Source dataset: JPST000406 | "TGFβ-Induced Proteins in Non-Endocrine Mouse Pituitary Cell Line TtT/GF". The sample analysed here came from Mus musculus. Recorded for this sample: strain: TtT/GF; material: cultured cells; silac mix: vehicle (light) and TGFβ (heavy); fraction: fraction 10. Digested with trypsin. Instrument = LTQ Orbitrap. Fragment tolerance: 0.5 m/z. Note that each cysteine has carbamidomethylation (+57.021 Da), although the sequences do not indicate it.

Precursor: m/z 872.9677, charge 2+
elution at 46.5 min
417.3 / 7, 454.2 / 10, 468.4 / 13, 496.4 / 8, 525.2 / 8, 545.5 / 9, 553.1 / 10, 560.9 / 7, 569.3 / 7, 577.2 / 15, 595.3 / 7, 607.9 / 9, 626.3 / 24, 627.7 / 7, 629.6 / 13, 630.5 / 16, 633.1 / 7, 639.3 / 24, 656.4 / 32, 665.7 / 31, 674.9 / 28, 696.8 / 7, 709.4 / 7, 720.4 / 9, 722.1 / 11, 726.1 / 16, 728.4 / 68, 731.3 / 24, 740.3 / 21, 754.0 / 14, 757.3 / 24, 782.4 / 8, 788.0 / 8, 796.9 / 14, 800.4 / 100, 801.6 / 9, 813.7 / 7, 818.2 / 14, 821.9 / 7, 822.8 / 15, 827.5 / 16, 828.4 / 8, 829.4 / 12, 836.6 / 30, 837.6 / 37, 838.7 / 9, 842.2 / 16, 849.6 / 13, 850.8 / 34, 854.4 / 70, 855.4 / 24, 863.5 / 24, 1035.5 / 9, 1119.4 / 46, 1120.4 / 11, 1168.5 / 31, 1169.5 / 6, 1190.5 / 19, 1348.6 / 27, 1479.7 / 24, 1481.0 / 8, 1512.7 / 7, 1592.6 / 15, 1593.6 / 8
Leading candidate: TSILR(+6)PGGSEDASAMLK(+6) - near certain
PTMs: a heavy SILAC label on R5 and a heavy SILAC label on K17
Molecular formula: C60[13C]12H125N21O26S
Mass error: -1.1 ppm
Cleavages seen: 9 of 16
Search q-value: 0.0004
From protein: Thimet oligopeptidase (Thop1, Q8C1A5)
Measured neutral mass: 1743.921 Da
Stretches of unproven order: T1-L4, P6-G7, G8-D11
Peaks accounted for: 577.2 (b5) | 626.3 (y6) | 639.3 (b13++) | 656.4 (b6-H2O) | 665.7 (y13++) | 674.9 (b14++) | 731.3 (b7) | 740.3 (b15++) | 796.9 (b16++) | 1119.4 (b11) | 1120.4 (b11 13C) | 1168.5 (y12) | 1169.5 (y12 13C) | 1190.5 (b12) | 1348.6 (b14) | 1479.7 (b15) | 1592.6 (b16) | 1593.6 (b16 13C)